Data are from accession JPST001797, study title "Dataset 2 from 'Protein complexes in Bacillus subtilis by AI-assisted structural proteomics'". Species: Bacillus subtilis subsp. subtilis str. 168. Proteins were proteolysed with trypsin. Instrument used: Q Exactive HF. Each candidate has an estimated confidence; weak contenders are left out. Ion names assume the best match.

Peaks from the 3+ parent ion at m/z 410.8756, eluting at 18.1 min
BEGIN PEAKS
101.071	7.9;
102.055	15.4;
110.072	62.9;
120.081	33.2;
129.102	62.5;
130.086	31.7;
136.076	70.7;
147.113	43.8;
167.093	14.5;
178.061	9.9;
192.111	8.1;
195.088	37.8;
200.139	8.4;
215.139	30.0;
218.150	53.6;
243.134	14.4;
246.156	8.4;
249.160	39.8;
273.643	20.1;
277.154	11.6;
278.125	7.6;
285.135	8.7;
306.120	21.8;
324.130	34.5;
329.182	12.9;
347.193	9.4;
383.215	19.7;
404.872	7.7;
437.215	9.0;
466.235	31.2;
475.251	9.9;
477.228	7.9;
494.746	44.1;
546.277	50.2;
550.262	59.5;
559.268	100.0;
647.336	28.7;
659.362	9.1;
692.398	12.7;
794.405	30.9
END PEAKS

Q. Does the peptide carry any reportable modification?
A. No modification to report.

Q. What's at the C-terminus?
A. That is lysine (K).

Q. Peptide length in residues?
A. Residue count: 11.

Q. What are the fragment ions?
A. y1 147.113; y2 218.150; y3 347.193; y4 475.251; y6 647.336; y7 794.405; y8^2+ 466.235; y9^2+ 494.746; y10^2+ 559.268; b2 243.134; b4 437.215; y1-H2O 129.102; y1-NH3 130.086; y2-H2O 200.139; y3-H2O 329.182; y10-H2O^2+ 550.262; a2 215.139; p-H2O^3+ 404.872; internal-GH-CO 167.093; internal-GH 195.088; internal-HF 285.135; internal-EGH-H2O 306.120; internal-EGH 324.130; imm Q 101.071; imm E 102.055; imm H 110.072; imm F 120.081

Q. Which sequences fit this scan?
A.
1. IEGHFTAQEAK, 0.99

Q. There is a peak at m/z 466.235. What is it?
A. Ion y8^2+ is the peak at m/z 466.235: the last 8 residues (HFTAQEAK), charge 2+.

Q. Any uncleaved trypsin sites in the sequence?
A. No, none.

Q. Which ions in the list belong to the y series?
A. y1, y2, y3, y4, y6, y7, y8, y9 and y10.